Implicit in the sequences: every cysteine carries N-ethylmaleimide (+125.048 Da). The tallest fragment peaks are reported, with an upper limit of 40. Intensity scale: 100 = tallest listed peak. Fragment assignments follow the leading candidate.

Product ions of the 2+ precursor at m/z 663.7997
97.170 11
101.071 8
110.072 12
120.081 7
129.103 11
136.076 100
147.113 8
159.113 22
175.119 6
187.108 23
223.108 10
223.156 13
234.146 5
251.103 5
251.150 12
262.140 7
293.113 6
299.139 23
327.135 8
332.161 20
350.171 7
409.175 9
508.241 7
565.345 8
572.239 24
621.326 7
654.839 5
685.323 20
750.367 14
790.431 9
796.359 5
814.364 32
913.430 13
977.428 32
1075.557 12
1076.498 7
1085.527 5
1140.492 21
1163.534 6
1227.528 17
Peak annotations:
* 147.113 = y1+
* 262.140 = y2+
* 409.175 = y3+
* 572.239 = y4+
* 685.323 = y5+
* 814.364 = y6+
* 977.428 = y7+
* 1140.492 = y8+
* 1227.528 = y9+
* 187.108 = b2+
* 350.171 = b3+
* 129.103 = y1-H2O+
* 508.241 = y4-CH4SO+
* 621.326 = y5-CH4SO+
* 750.367 = y6-CH4SO+
* 796.359 = y6-H2O+
* 913.430 = y7-CH4SO+
* 1076.498 = y8-CH4SO+
* 332.161 = b3-H2O+
* 159.113 = a2+
* 223.108 = SY-CO internal
* 251.103 = SY internal
* 293.113 = YE internal
* 299.139 = YY-CO internal
* 327.135 = YY internal
* 136.076 = Imm-Y
Plausible peptides:
1) VSYYEIYM[+15.9949]DK 0.99
Modifications: oxidation on M8
Elemental formula: C61H87N11O20S
Monoisotopic mass: 1325.5850 Da
Precursor error: -0.1 ppm
Matched intensity: 79%
Bonds covered: 9 of 9
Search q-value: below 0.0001
Neutral mass: 1325.585 Da
Residues the ladder does not order: none

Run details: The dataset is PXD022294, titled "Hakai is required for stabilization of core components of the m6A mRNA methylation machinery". The specimen is from Drosophila melanogaster. The sample: strain: S2R+; material: cells; genotype: control knockdown (lacZ dsRNA). Proteolysis was carried out with trypsin. Instrument used: Q Exactive Plus. Fragmentation used: HCD.